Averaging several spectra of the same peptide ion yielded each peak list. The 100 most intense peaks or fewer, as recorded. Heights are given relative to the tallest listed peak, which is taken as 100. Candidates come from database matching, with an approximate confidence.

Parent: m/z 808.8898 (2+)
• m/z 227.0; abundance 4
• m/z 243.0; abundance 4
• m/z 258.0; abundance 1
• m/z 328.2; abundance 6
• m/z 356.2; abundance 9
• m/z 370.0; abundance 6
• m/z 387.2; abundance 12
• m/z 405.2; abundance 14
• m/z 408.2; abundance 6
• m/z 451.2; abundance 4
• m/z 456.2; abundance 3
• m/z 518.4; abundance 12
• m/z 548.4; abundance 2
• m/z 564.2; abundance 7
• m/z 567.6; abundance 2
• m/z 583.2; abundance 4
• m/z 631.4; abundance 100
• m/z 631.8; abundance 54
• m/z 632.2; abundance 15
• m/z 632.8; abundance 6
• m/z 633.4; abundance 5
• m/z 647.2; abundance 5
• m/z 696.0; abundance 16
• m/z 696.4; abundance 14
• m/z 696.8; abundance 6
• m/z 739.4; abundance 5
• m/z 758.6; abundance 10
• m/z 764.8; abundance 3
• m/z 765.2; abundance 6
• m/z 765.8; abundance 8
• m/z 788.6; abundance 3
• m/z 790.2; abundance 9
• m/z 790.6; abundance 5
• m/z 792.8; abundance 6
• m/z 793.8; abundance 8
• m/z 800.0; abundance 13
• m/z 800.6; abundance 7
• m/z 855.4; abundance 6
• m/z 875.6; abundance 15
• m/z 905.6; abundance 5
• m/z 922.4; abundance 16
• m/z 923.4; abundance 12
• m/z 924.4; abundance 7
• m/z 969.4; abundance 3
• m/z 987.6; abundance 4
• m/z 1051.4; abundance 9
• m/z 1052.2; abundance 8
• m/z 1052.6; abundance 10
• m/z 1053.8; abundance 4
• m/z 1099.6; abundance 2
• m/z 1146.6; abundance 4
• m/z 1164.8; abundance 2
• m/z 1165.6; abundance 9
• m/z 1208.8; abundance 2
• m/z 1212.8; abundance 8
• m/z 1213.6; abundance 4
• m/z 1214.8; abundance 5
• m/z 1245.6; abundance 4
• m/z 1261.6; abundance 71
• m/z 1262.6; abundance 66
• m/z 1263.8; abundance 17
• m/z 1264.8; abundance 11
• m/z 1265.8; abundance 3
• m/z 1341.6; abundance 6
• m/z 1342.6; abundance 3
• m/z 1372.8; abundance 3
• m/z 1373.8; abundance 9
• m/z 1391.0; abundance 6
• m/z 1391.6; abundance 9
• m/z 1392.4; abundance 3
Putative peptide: IIEPLEDC[Carbamidomethyl]EIEEK
Estimated probability: 99%
Modified residues: carbamidomethylation on C8
Molecular formula: C69H113N15O27S
Monoisotopic mass: 1615.7651 Da
Matched intensity: 49%
Stretches of unproven order: P4-L5, D7-C8, E12-K13
Fragment matches: y3 = 405.2, y4 = 518.4, y5 = 647.2, y7 = 922.4, y8 = 1051.4, y10 = 1261.6, y10++ = 631.4, y11++ = 696.0, b3 = 356.2, b9 = 1099.6, b11 = 1341.6, y3-H2O = 387.2, y9-H2O = 1146.6, b5-H2O = 548.4, a3 = 328.2, precursor-H2O++ = 800.0, y10 isotope = 1262.6, b11 isotope = 1342.6

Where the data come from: The sample is from Danio rerio. Spectra were acquired by CID fragmentation. The fragment scans are low resolution (about ±0.5 m/z).